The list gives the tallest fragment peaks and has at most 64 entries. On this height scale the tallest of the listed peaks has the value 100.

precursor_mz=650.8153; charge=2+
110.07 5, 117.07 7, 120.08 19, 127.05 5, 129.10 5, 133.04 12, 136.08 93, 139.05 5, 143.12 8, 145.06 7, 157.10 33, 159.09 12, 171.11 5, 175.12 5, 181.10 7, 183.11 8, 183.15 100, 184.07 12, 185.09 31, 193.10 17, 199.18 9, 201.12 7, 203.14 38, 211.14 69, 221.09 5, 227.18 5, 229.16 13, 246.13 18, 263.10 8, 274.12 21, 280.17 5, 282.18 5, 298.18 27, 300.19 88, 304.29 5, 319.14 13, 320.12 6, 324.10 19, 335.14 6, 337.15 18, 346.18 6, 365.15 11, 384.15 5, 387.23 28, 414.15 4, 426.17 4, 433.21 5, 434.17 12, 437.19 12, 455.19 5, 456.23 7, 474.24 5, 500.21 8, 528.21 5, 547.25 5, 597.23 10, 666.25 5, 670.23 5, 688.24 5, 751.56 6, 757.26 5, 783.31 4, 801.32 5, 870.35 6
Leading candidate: GSGYYC[Carbamidomethyl]LLSPLA
Posterior probability: 0.99
Other candidates: none close
Modified residues: carbamidomethylation on C6 | Elemental formula: C59H89N13O18S | Error: -0.7 ppm | Explained intensity: 43% | Backbone bonds with an ion: 8 of 11 | Neutral mass: 1299.616 Da
Annotated peaks: 117.07: a2; 127.05: b2-18; 133.04: immonium C(cam); 136.08: immonium Y; 145.06: b2; 184.07: b3-18; 203.14: y2; 280.17: internal-LSP-18; 282.18: y3-18; 298.18: internal-LSP; 300.19: y3; 337.15: a4; 365.15: b4; 384.15: internal-GYY; 387.23: y4; 437.19: internal-YC[Carbamidomethyl]L; 474.24: internal-C[Carbamidomethyl]LLS; 500.21: a5; 528.21: b5; 670.23: b6-18; 688.24: b6; 783.31: b7-18; 801.32: b7

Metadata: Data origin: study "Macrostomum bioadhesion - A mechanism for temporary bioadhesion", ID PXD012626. Sample from Macrostomum lignano. Sample conditions: strain: DV1. The peptides come from proteins digested with trypsin. Note that the data were acquired on Q Exactive with HCD fragmentation.